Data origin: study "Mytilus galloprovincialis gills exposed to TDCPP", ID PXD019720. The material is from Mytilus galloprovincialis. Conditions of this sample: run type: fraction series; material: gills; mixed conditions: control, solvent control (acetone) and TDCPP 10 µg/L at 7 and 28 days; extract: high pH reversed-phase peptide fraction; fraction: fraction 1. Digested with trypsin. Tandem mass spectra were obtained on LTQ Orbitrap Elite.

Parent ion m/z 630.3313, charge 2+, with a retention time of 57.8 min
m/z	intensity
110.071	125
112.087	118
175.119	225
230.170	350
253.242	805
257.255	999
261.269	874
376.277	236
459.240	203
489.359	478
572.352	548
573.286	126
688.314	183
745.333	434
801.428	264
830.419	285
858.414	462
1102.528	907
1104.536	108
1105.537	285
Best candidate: (tmt)-NDNDGLINR
Estimated probability: 99%
Elemental formula: C48[13C]4H87N16[15N]O19; Precursor mass error: +0.9 ppm; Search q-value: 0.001; Neutral mass: 1258.648 Da
Interpreted peaks: 112.087 is immonium R-NH3; 175.119 is y1; 230.170 is tag ion; 459.240 is b2; 572.352 is y5; 573.286 is b3; 688.314 is b4; 745.333 is b5; 801.428 is y7; 830.419 is a6; 858.414 is b6